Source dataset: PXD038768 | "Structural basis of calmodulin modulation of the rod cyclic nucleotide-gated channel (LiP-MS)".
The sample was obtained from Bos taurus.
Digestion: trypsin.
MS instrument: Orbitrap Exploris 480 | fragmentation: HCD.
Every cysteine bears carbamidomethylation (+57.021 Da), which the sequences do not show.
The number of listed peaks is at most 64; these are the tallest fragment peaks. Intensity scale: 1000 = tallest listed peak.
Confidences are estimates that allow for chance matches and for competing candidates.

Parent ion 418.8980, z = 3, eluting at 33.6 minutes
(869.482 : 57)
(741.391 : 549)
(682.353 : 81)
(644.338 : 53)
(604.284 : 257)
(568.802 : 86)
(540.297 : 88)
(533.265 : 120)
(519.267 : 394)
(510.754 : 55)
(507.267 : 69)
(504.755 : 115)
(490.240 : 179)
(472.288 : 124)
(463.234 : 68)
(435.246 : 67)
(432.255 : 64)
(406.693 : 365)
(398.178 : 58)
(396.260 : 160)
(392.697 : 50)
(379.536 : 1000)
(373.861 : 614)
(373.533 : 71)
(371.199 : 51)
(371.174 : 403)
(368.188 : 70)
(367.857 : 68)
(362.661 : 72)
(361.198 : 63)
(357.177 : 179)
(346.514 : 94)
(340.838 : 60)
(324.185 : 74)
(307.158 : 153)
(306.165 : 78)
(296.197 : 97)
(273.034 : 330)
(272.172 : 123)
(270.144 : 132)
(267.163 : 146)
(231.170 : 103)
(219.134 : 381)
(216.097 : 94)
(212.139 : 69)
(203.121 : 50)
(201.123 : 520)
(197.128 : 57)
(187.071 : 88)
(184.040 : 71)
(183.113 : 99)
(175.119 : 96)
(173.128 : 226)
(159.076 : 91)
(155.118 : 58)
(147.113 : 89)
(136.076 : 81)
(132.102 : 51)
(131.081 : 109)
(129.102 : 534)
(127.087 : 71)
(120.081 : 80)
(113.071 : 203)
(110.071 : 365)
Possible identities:
* ASQVKPGDSLPR: probable
Modified residues: none
Protein match: Alpha-2A adrenergic receptor (ADRA2A, Q28838)
Protein's organism: Bos taurus
Measured neutral mass: 1253.672 Da
Residues whose order the peaks leave open: A1-S2, Q3-V4, G7-D8, S9-L10
Fragment assignments: 175.119 = y(1); 272.172 = y(2); 472.288 = y(4); 644.338 = y(6); 741.391 = y(7); 371.199 = y(7) 2+; 869.482 = y(8); 435.246 = y(8) 2+; 159.076 = b(2); 540.297 = y(10)-NH3 2+; 131.081 = a(2)